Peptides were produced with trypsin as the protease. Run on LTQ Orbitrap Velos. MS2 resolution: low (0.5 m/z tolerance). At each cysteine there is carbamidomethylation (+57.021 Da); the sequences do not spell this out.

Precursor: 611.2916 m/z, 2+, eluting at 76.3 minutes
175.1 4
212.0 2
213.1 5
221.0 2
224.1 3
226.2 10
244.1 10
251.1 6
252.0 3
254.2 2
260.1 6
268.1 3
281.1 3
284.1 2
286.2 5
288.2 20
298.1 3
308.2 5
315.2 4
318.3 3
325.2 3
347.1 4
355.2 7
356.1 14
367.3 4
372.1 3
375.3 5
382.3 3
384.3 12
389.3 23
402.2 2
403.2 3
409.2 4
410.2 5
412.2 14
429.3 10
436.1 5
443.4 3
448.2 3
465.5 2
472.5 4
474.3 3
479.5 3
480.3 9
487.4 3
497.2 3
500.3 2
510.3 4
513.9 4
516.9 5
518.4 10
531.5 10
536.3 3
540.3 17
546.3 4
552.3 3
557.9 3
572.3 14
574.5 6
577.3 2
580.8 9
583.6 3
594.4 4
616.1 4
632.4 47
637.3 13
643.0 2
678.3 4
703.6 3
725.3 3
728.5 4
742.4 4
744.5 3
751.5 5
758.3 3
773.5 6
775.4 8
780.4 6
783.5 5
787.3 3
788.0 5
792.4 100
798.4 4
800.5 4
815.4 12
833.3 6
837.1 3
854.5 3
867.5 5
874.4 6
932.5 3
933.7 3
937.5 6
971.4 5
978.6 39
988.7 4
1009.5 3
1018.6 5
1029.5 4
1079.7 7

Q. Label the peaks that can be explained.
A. 175.1 y1+, 226.2 b3-H2O+, 244.1 b3+, 288.2 y2+, 389.3 y3+, 402.2 a4+, 412.2 b4-H2O+, 518.4 y4+, 531.5 y8-H2O++, 540.3 y8++, 572.3 b5-H2O+, 632.4 y5+, 775.4 y6-NH3+, 792.4 y6+, 815.4 b7-H2O+, 833.3 b7+, 978.6 y7+, 1029.5 b9-H2O+

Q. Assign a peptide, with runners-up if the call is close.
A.
1. AATWCNETLR (very strong)